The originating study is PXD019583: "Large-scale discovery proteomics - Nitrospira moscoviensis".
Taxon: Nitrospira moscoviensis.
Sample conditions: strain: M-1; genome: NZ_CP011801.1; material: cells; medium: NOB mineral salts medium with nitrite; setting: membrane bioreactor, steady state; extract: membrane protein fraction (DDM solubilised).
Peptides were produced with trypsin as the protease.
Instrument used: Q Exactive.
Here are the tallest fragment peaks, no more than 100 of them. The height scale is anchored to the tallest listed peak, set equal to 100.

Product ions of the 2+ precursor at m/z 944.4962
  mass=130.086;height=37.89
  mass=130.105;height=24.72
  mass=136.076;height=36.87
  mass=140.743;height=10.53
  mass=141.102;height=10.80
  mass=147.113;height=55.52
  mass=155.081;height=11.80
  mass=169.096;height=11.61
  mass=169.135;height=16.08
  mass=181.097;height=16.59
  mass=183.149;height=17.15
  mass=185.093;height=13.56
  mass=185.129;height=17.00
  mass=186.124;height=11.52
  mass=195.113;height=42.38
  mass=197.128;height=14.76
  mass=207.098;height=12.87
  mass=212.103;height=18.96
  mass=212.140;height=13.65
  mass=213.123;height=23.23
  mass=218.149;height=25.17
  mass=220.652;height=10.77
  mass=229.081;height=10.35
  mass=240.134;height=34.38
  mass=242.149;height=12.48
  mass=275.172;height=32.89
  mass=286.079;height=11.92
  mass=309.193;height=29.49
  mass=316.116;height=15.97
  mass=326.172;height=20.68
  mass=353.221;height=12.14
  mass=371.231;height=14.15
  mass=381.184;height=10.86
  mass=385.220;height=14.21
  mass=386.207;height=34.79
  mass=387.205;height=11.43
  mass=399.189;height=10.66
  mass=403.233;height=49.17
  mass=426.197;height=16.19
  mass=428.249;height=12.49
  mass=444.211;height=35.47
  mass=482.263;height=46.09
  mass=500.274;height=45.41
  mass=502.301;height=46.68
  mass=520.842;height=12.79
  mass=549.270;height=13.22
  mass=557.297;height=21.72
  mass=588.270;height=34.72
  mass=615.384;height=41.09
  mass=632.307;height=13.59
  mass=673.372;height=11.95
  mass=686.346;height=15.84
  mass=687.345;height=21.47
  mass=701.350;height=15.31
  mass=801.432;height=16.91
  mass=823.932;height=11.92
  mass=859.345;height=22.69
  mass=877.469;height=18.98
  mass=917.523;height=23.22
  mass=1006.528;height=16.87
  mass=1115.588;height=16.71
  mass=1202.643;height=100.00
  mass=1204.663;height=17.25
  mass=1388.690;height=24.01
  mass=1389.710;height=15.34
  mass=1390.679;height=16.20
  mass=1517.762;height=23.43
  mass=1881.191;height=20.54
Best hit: (fo)-TLKEGEPVEFDIVQGAK
Confidence: medium
Close rivals: TLK(fo)EGEPVEFDIVQGAK (very low)
The peaks do not settle the modification site.
Source protein: DNA-binding transcriptional repressor (cspE, A0A0K2GBE9)
Location: 41-57
Protein's organism: Nitrospira moscoviensis
Fragment annotation (top candidate):
* 147.113 = y1 +K
* 218.149 = y2 +A
* 275.172 = y3 +G
* 403.233 = y4 +Q
* 502.301 = y5 +V
* 615.384 = y6 +I
* 877.469 = y8 +FD
* 1006.528 = y9 +E
* 1202.643 = y11 +PV
* 1388.690 = y13 +GE
* 1517.762 = y14 +E
* 371.231 = b3 +(fo)-TLK
* 500.274 = b4 +E
* 557.297 = b5 +G
* 686.346 = b6 +E
* 130.086 = y1-NH3
* 385.220 = y4-H2O
* 386.207 = y4-NH3
* 353.221 = b3-H2O
* 482.263 = b4-H2O
* 169.135 = internal PV-CO
* 197.128 = internal PV
* 316.116 = internal EGE
* 326.172 = internal EPV
* 428.249 = internal LKEG
* 444.211 = internal KEGE
* 588.270 = internal PVEFD
* 701.350 = internal PVEFDI